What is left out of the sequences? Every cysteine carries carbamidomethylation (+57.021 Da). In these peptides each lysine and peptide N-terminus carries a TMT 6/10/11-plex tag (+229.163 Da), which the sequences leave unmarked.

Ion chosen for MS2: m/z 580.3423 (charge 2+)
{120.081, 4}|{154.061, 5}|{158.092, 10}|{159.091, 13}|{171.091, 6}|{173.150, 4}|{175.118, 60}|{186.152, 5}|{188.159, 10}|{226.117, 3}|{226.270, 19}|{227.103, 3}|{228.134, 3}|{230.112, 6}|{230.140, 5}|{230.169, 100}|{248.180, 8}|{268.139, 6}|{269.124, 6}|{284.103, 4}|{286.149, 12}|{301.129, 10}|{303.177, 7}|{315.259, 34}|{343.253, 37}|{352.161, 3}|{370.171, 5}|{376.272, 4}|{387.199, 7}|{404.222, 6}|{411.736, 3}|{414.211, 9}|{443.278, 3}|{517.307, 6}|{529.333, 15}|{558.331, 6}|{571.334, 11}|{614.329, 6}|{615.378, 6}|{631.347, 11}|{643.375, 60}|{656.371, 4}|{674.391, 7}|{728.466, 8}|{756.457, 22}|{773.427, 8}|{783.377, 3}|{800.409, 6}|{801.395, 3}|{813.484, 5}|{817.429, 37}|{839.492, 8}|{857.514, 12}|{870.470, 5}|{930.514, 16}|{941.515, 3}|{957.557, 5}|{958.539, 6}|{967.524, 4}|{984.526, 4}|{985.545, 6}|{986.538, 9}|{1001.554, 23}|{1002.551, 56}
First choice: IWNLTQR
Certainty: very strong, 99%
Mods: only the fixed ones
Molecular formula: C50[13C]4H87N14[15N]O13
Monoisotopic mass: 1158.6712 Da
Intensity explained: 65%
Cleavages seen: 6 of 6
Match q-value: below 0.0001
Precursor neutral mass: 1158.670 Da
Order not fixed by the main ion series: none
Identified fragments:
- 158.092: y1-NH3
- 159.091: Imm-W
- 175.118: y1
- 228.134: internal NL
- 230.112: internal TQ
- 230.169: cleaved tag
- 286.149: y2-NH3
- 301.129: internal WN
- 303.177: y2
- 315.259: a1
- 343.253: b1
- 387.199: y3-NH3
- 404.222: y3
- 414.211: internal WNL
- 517.307: y4
- 529.333: b2
- 571.334: parent-H2O 2+
- 614.329: y5-NH3
- 615.378: a3
- 631.347: y5
- 643.375: b3
- 728.466: a4
- 756.457: b4
- 800.409: y6-NH3
- 817.429: y6
- 839.492: b5-H2O
- 857.514: b5

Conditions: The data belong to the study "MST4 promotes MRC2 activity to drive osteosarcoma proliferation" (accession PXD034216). Sample: Homo sapiens. Sample details: strain: SaOS-2; material: osteosarcoma cells; tmt mix: MST4 overexpression and empty vector control, three replicates each. Proteolysis: trypsin. Acquisition: HCD on Orbitrap Fusion.